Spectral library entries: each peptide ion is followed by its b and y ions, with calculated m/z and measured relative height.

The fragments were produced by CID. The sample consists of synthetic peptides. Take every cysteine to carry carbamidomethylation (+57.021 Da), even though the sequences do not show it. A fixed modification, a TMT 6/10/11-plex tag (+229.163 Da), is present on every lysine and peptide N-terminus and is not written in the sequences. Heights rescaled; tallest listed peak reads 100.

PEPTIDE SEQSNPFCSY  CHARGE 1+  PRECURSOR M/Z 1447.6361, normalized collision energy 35
446.2448;7 (b2)
574.3034;16 (b3)
661.3354;17 (b4)
673.2650;7 (y5)
775.3784;100 (b5)
787.3079;2 (y6)
872.4312;13 (b6)
1002.3986;8 (y8)
1019.4995;35 (b7)
1131.4412;2 (y9)
1179.5302;41 (b8)
1266.5623;32 (b9)

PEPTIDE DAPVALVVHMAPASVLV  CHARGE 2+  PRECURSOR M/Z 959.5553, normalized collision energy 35
345.1971;6 (b1)
416.2343;3 (b2)
488.3079;1 (y5)
513.2870;1 (b3)
566.3398;23 (b9++)
585.3607;18 (y6)
612.3555;5 (b4)
631.8600;32 (b10++)
653.8812;2 (y13++)
656.3978;9 (y7)
667.3786;83 (b11++)
683.3926;7 (b5)
715.9050;2 (b12++)
751.9418;27 (y15++)
787.4382;3 (y8)
794.9396;19 (b14++)
796.4766;15 (b6)
844.4738;17 (b15++)
895.5450;28 (b7)
901.0158;100 (b16++)
924.4971;17 (y9)
994.6135;40 (b8)
1023.5656;8 (y10)
1122.6340;2 (y11)
1131.6724;17 (b9)
1235.7180;2 (y12)
1262.7129;22 (b10)
1306.7551;2 (y13)
1333.7500;47 (b11)
1502.8763;3 (y15)
1573.9135;7 (y16)

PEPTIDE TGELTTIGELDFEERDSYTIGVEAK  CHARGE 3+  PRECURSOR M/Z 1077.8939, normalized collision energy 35
331.2179;2 (b1)
376.2757;18 (y1)
388.2393;2 (b2)
447.3128;16 (y2)
473.7922;1 (y7++)
517.2819;19 (b3)
555.3239;3 (y8++)
576.3555;10 (y3)
598.8398;3 (y9++)
630.3660;13 (b4)
675.4238;2 (y4)
731.4137;6 (b5)
732.4453;23 (y5)
734.4039;25 (y11++)
798.9252;22 (y12++)
832.4614;21 (b6)
845.5294;9 (y6)
863.4465;5 (y13++)
936.9807;100 (y14++)
945.5454;10 (b7)
946.5771;16 (y7)
960.9912;15 (b15++)
994.4941;8 (y15++)
1002.5669;6 (b8)
1018.5047;47 (b16++)
1051.0361;16 (y16++)
1062.0208;6 (b17++)
1109.6404;5 (y8)
1115.5575;5 (y17++)
1131.6095;10 (b9)
1143.5524;15 (b18++)
1144.0682;17 (y18++)
1194.0762;2 (b19++)
1196.6724;16 (y9)
1200.6102;10 (y19++)
1244.6936;3 (b10)
1250.6183;3 (b20++)
1251.1340;20 (y20++)
1279.1290;17 (b21++)
1311.6993;7 (y10)
1328.6632;11 (b22++)
1358.2000;28 (y22++)
1359.7205;36 (b11)
1393.1844;25 (b23++)
1428.7030;22 (b24++)
1451.2319;12 (y24++)
1506.7889;3 (b12)
1635.8315;10 (b13)
1764.8741;3 (b14)